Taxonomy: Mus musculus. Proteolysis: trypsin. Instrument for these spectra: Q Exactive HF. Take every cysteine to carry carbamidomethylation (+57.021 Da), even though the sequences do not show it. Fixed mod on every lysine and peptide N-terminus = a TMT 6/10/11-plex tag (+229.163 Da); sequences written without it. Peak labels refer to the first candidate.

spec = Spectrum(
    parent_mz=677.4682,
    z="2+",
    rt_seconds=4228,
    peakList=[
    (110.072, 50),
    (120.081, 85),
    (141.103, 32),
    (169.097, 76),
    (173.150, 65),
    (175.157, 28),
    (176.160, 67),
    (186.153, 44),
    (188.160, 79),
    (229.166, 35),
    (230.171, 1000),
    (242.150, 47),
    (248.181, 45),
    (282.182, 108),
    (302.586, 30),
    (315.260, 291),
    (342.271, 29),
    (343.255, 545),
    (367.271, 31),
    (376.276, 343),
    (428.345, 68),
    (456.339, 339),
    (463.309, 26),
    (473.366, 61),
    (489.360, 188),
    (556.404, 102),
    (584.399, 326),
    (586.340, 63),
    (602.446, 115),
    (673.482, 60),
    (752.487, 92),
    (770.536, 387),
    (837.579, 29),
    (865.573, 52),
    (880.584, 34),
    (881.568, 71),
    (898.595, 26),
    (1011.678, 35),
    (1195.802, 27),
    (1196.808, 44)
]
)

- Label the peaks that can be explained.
  376.28 -> y1 +K; 489.36 -> y2 +L; 602.45 -> y3 +L; 673.48 -> y4 +A; 770.54 -> y5 +P; 898.60 -> y6 +Q; 1011.68 -> y7 +L; 343.26 -> b1 +L; 456.34 -> b2 +L; 584.40 -> b3 +Q; 752.49 -> b5 +PA; 865.57 -> b6 +L; 881.57 -> y6-17; 315.26 -> a1; 428.35 -> a2; 556.40 -> a3; 837.58 -> a6; 141.10 -> int PA-28; 169.10 -> int PA; 242.15 -> int LQ; 282.18 -> int PAL; 230.17 -> intact tag

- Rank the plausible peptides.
  LLQPALLK
Match confidence: 0.98

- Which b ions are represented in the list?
  b1, b2, b3, b5 and b6.

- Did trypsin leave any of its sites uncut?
  Count: 0.